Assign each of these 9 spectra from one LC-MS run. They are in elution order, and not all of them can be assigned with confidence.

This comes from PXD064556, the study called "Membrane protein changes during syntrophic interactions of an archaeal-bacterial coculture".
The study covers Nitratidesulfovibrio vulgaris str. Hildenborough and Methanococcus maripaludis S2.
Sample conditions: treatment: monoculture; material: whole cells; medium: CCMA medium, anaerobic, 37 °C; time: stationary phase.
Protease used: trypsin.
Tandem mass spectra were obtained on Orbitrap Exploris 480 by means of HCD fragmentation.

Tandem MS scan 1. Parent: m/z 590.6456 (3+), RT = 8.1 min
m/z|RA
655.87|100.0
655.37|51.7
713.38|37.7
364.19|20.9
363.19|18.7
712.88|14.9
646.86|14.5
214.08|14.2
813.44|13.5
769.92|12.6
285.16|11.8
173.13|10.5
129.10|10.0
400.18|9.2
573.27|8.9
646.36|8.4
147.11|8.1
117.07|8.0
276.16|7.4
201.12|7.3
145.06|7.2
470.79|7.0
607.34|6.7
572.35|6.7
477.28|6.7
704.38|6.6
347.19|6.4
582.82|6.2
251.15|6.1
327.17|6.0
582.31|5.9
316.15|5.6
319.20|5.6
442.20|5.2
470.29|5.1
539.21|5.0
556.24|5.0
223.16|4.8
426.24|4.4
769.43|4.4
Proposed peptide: GSSLDPSADHKNKLTAK via the M+1 peak
Confidence: probable, 90%
Share of listed intensity explained: 66%; Bonds covered: 7 of 16; Measured neutral mass: 1768.915 Da (M+1 peak)
Peak identities:
147.11 → y1
319.20 → y3
470.29 → y8^2
655.37 → y12^2
712.88 → y13^2
769.43 → y14^2
145.06 → b2
129.10 → y1-H2O
201.12 → y2-NH3
646.36 → y12-H2O^2
646.86 → y12-NH3^2
704.38 → y13-NH3^2
214.08 → b3-H2O
327.17 → b4-H2O
442.20 → b5-H2O
117.07 → a2
470.79 → y8^2 isotope
655.87 → y12^2 isotope
713.38 → y13^2 isotope
769.92 → y14^2 isotope

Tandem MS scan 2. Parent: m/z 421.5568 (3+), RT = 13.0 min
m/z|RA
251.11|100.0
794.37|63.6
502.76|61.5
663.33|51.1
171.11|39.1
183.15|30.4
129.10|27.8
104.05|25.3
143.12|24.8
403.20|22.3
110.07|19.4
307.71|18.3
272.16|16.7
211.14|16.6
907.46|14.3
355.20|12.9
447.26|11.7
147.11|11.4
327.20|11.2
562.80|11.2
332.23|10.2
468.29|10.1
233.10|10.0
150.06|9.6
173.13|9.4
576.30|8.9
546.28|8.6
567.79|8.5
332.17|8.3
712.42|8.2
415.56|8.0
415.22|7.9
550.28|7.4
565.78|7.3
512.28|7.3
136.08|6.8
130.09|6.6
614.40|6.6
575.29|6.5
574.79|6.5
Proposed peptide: IGSPIMSEDGKK via the M+1 peak
Confidence: possible, 50%
Other candidates: IGSPLMSEDGKK via the M+1 peak, possible, 50%
Measured neutral mass: 1261.649 Da (M+1 peak)
Peak identities for the leading candidate:
147.11 → y1
332.23 → y3
447.26 → y4
576.30 → y5
663.33 → y6
332.17 → y6^2
794.37 → y7
907.46 → y8
502.76 → y9^2
546.28 → y10^2
574.79 → y11^2
171.11 → b2
355.20 → b4
468.29 → b5
129.10 → y1-H2O
130.09 → y1-NH3
565.78 → y11-H2O^2
143.12 → a2
327.20 → a4
415.22 → precursor-H2O^3
183.15 → internal-PI-CO
211.14 → internal-PI
104.05 → Imm-M
415.56 → precursor-H2O^3 isotope
575.29 → y11^2 isotope

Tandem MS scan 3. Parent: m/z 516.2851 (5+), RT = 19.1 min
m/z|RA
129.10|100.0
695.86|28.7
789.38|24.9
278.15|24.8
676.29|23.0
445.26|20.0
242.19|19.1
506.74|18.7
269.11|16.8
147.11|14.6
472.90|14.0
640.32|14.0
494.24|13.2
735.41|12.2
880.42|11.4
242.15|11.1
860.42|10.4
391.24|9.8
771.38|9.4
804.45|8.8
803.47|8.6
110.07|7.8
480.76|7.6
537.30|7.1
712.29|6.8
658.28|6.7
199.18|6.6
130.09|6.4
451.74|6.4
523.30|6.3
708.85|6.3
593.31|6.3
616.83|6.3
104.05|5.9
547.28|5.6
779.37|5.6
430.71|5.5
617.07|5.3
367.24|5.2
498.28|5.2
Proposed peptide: IGQGAKPGIGGHLPGEKVSAEVSMTR via the M+1 peak
Confidence: possible, 60%
Measured neutral mass: 2576.389 Da (M+1 peak)
Peak identities:
494.24 → y4
593.31 → y5
880.42 → y8
695.86 → y13^2
537.30 → b12^2
735.41 → b16^2
104.05 → Imm-M
110.07 → Imm-H

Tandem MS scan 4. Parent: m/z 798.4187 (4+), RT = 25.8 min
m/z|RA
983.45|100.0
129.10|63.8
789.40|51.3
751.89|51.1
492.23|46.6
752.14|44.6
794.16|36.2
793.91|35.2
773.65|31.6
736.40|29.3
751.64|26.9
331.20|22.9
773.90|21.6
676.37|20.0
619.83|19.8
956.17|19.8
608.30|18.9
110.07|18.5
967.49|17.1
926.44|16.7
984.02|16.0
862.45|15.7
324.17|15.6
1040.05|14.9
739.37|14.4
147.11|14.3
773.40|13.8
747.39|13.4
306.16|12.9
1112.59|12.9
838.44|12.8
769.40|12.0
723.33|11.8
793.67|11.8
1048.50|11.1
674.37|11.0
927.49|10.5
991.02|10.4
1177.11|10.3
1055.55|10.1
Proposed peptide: VSHSQSLVELEEKEKIELKPYDYNPSK via the M+1 peak
Confidence: confident, 99%
Share of listed intensity explained: 84%; Bonds covered: 15 of 26; Measured neutral mass: 3189.646 Da (M+1 peak)
Peak identities:
147.11 → y1
331.20 → y3
608.30 → y5
723.33 → y6
983.45 → y8
492.23 → y8^2
991.02 → y16^2
1055.55 → y17^2
956.17 → y24^3
751.64 → y25^4
773.40 → y26^4
324.17 → b3
739.37 → b7
838.44 → b8
967.49 → b9
862.45 → b15^2
1040.05 → b18^2
736.40 → b19^3
129.10 → y1-H2O
306.16 → b3-H2O
789.40 → b14-H2O^2
793.67 → precursor-H2O^4
793.91 → precursor-NH3^4
110.07 → Imm-H
751.89 → y25^4 isotope
752.14 → y25^4 2nd isotope
773.65 → y26^4 isotope
773.90 → y26^4 2nd isotope
794.16 → precursor-NH3^4 isotope

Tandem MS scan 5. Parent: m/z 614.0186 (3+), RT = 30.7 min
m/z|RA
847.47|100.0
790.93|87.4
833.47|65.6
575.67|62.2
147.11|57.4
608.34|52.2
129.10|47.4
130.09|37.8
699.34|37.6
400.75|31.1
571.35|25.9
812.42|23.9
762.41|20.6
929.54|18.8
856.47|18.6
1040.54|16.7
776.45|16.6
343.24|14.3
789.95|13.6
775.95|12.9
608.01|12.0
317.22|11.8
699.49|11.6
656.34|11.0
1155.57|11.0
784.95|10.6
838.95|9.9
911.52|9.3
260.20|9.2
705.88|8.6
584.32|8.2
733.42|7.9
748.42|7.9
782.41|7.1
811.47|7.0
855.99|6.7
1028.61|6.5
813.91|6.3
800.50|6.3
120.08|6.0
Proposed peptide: N[+0.9840]GVGRVDIVEDRVLGLK
Confidence: probable, 90%
Mass error: +6.8 ppm; Share of listed intensity explained: 82%; Bonds covered: 12 of 16; Measured neutral mass: 1839.034 Da
Peak identities:
147.11 → y1
260.20 → y2
317.22 → y3
343.24 → y6^2
800.50 → y7
400.75 → y7^2
929.54 → y8
1028.61 → y9
571.35 → y10^2
784.95 → y14^2
575.67 → y16^3
584.32 → b6
699.34 → b7
812.42 → b8
1040.54 → b10
1155.57 → b11
656.34 → b12^2
762.41 → b14^2
790.93 → b15^2
847.47 → b16^2
129.10 → y1-H2O
130.09 → y1-NH3
775.95 → y14-H2O^2
776.45 → y14-NH3^2
782.41 → b15-NH3^2
838.95 → b16-NH3^2
608.01 → precursor-H2O^3
608.34 → precursor-NH3^3

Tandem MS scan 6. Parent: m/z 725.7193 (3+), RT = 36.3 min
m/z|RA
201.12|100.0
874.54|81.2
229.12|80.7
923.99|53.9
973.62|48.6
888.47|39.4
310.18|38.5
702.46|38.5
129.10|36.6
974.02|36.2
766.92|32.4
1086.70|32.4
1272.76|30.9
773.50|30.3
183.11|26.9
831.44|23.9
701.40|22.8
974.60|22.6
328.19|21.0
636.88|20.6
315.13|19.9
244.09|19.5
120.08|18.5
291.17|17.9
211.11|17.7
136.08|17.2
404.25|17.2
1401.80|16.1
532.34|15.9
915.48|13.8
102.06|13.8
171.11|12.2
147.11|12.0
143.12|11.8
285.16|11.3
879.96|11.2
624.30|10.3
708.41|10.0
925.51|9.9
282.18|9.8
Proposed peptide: EVVANEMEGELVTAGLKIGSK via the M+1 peak
Confidence: confident, 99%
Share of listed intensity explained: 82%; Bonds covered: 15 of 20; Measured neutral mass: 2174.136 Da (M+1 peak)
Peak identities:
147.11 → y1
291.17 → y3
404.25 → y4
532.34 → y5
702.46 → y7
773.50 → y8
874.54 → y9
1086.70 → y11
1272.76 → y13
636.88 → y13^2
1401.80 → y14
701.40 → y14^2
766.92 → y15^2
831.44 → y16^2
888.47 → y17^2
923.99 → y18^2
229.12 → b2
328.19 → b3
129.10 → y1-H2O
879.96 → y17-NH3^2
915.48 → y18-NH3^2
211.11 → b2-H2O
310.18 → b3-H2O
624.30 → b6-H2O
102.06 → a1
201.12 → a2
143.12 → internal-VA-CO
171.11 → internal-VA
244.09 → internal-NE
285.16 → internal-VAN
315.13 → internal-ANE

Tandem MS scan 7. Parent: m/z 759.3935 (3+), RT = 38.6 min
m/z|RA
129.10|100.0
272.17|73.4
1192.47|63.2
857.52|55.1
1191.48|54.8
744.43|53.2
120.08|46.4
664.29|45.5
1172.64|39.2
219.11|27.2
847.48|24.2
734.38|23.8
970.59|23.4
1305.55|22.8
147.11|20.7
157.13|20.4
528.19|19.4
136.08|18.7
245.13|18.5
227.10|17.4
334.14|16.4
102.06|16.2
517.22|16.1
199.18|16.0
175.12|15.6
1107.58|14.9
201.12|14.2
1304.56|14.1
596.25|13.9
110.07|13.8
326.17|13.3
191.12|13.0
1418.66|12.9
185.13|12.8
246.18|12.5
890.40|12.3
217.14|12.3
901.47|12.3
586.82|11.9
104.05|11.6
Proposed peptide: MRNDFPEEGDIIIGNVIDVK via the M+2 peak
Confidence: probable, 90%
Share of listed intensity explained: 55%; Bonds covered: 9 of 19; Measured neutral mass: 2275.159 Da (M+2 peak)
Peak identities:
147.11 → y1
246.18 → y2
744.43 → y7
857.52 → y8
970.59 → y9
517.22 → b4
664.29 → b5
890.40 → b7
1191.48 → b10
596.25 → b10^2
1304.56 → b11
129.10 → y1-H2O
528.19 → internal-PEEGD
102.06 → Imm-E
104.05 → Imm-M
120.08 → Imm-F
1192.47 → b10 isotope

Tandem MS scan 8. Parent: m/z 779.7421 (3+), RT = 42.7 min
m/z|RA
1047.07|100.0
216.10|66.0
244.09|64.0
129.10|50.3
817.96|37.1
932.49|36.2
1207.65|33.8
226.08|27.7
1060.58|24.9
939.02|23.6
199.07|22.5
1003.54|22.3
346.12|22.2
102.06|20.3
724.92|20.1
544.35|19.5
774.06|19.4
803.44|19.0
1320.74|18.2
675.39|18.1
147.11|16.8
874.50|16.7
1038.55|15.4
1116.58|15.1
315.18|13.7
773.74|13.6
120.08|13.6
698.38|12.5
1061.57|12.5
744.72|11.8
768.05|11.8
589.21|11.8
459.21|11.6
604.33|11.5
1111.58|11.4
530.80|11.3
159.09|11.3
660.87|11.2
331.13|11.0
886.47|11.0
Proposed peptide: NESEEIWKIFKEQMGLNLK via the M+1 peak
Confidence: confident, 99%
Share of listed intensity explained: 89%; Bonds covered: 15 of 18; Measured neutral mass: 2336.204 Da (M+1 peak)
Peak identities:
147.11 → y1
544.35 → y5
675.39 → y6
803.44 → y7
932.49 → y8
1060.58 → y9
530.80 → y9^2
1207.65 → y10
604.33 → y10^2
1320.74 → y11
660.87 → y11^2
724.92 → y12^2
817.96 → y13^2
874.50 → y14^2
939.02 → y15^2
1003.54 → y16^2
1047.07 → y17^2
698.38 → y17^3
1111.58 → y18^2
244.09 → b2
331.13 → b3
589.21 → b5
129.10 → y1-H2O
1038.55 → y17-NH3^2
226.08 → b2-H2O
216.10 → a2
773.74 → precursor-NH3^3
315.18 → internal-WK
346.12 → internal-ESE
459.21 → internal-SEEI
102.06 → Imm-E
120.08 → Imm-F
159.09 → Imm-W

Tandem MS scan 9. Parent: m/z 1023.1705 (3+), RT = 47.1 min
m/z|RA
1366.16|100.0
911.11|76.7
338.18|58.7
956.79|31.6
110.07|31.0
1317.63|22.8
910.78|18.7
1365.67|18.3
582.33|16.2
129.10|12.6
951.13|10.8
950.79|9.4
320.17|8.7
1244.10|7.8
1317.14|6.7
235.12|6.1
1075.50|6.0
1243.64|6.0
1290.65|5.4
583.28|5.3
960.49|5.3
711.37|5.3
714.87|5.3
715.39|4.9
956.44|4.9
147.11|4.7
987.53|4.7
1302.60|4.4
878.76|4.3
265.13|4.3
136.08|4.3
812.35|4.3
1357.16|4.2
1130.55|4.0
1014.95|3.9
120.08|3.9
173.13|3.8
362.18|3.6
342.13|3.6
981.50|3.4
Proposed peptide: TVHPPLEEMDFVEDYARDLVEPLN[-17.0265]GAK
Confidence: unlikely, 35%
Measured neutral mass: 3066.490 Da
Peak identities:
147.11 → y1
582.33 → y6
711.37 → y7
714.87 → y13^2
1317.14 → y23^2
1365.67 → y24^2
910.78 → y24^3
338.18 → b3
129.10 → y1-H2O
1357.16 → y24-NH3^2
320.17 → b3-H2O
173.13 → a2
110.07 → Imm-H
120.08 → Imm-F
136.08 → Imm-Y